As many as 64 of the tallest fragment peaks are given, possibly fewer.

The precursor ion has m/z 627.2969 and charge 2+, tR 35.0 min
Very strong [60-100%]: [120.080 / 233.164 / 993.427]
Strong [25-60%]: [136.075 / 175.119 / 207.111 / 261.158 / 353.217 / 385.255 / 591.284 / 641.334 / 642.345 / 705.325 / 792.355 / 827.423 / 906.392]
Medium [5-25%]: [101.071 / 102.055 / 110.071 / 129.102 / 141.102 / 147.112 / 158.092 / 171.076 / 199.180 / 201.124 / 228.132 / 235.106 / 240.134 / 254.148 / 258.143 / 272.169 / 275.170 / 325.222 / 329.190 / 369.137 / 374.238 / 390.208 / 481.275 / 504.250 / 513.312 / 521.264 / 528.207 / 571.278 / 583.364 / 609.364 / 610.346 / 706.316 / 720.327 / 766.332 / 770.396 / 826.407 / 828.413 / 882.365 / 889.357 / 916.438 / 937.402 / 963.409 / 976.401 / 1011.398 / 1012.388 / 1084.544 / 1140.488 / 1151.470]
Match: LFSNSNSNTGGR, very strong, 99%
PTMs: none | Bond coverage: 9 of 11 | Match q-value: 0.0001 | Order not fixed by the main ion series: T9-G11
Peak annotations:
  993.427 y10+
  120.080 imm(F)
  233.164 a2+
  175.119 y1+
  792.355 y8+
  591.284 y6+
  207.111 int(FS-CO)
  261.158 b2+
  705.325 y7+
  906.392 y9+
  976.401 y10-NH3+
  235.106 int(FS)
  889.357 y9-NH3+
  504.250 y5+
  158.092 y1-NH3+
  1140.488 y11+
  390.208 y4+

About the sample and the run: Sample species: Vibrio cholerae O1 biovar El Tor str. N16961. Sample details: material: cell lysate immunoprecipitate; genotype: wild type with empty vector control; treatment: anti-FLAG pull-down; medium: LB; time: mid-log phase. Proteins were subjected to digestion with trypsin. MS2 spectra: HCD, acquired on Q Exactive Plus.